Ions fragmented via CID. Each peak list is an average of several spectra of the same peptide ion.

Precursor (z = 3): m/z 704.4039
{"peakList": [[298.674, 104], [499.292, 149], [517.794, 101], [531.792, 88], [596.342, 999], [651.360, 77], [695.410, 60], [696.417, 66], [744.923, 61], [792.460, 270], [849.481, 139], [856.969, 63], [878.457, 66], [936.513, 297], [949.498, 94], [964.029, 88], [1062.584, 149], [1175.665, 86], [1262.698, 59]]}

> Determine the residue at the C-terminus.
Arginine (R).

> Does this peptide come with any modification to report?
No, nothing to report.

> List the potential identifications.
LATLDLAHNLLSGPVPPGVAR (99%)

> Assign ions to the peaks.
298.67 → y6 2+
499.29 → y5
531.79 → b10 2+
596.34 → y6
651.36 → b13-H2O 2+
695.41 → y7
792.46 → y8
849.48 → y9
856.97 → y17 2+
936.51 → y10
949.50 → b9
964.03 → y19 2+
1062.58 → b10
1175.67 → b11
1262.70 → b12

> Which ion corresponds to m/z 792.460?
That's y8 at m/z 792.460, in other words the last 8 residues (PVPPGVAR), charge 1+.

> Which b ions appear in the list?
b9, b10, b11 and b12.

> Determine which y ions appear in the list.
y5, y6, y7, y8, y9, y10, y17 and y19.